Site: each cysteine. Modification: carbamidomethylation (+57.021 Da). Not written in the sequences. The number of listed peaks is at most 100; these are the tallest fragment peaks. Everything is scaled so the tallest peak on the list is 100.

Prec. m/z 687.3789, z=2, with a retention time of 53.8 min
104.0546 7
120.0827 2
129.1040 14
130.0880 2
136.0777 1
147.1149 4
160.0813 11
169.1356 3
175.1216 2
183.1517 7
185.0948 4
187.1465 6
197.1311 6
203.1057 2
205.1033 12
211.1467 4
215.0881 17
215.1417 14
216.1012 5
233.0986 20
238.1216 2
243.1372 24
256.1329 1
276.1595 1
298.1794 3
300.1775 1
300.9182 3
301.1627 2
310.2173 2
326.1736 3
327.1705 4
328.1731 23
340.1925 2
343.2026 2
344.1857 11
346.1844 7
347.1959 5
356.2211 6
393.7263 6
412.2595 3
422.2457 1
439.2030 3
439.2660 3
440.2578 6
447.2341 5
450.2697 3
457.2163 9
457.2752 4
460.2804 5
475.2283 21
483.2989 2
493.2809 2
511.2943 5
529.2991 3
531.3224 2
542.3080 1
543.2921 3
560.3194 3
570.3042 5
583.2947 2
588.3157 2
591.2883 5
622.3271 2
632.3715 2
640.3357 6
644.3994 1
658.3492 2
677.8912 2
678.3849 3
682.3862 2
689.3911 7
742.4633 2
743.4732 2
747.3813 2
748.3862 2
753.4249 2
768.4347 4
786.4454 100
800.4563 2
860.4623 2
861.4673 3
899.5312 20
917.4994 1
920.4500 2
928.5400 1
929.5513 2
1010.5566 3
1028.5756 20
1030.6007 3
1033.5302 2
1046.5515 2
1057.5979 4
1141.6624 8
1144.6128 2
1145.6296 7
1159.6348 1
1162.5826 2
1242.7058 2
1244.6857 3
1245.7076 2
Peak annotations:
147.1149 y1
276.1595 y2
347.1959 y3
460.2804 y4
531.3224 y5
632.3715 y6
689.3911 y7
786.4454 y8
393.7263 y8^2+
899.5312 y9
450.2697 y9^2+
1028.5756 y10
1141.6624 y11
1242.7058 y12
233.0986 b2
346.1844 b3
475.2283 b4
588.3157 b5
129.1040 y1-H2O
130.0880 y1-NH3
768.4347 y8-H2O
1010.5566 y10-H2O
215.0881 b2-H2O
328.1731 b3-H2O
457.2163 b4-H2O
570.3042 b5-H2O
205.1033 a2
447.2341 a4
560.3194 a5
183.1517 LP-CO internal
187.1465 TI-CO internal
197.1311 TI-H2O internal
211.1467 LP internal
215.1417 TI internal
238.1216 PGT-H2O internal
243.1372 IE internal
256.1329 PGT internal
326.1736 TIE-H2O internal
327.1705 PGTA internal
340.1925 ELP internal
343.2026 GTAL internal
344.1857 TIE internal
356.2211 IEL internal
440.2578 PGTAL internal
457.2752 TIEL internal
511.2943 PGTALA internal
104.0546 Imm-M
Proposed peptide: MTIELPGTALAEK [firm]
Mods: none | Precursor error: +11.7 ppm | Explained intensity: 76% | Backbone bonds with an ion: 12 of 12 | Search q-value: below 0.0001

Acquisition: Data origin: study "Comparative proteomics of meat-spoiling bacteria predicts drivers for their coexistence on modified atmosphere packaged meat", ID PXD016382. Recorded for this sample: material: bacterial cells; medium: meat simulation medium; time: exponential growth phase. Proteins were proteolysed with trypsin. Instrument: Q Exactive HF-X, HCD.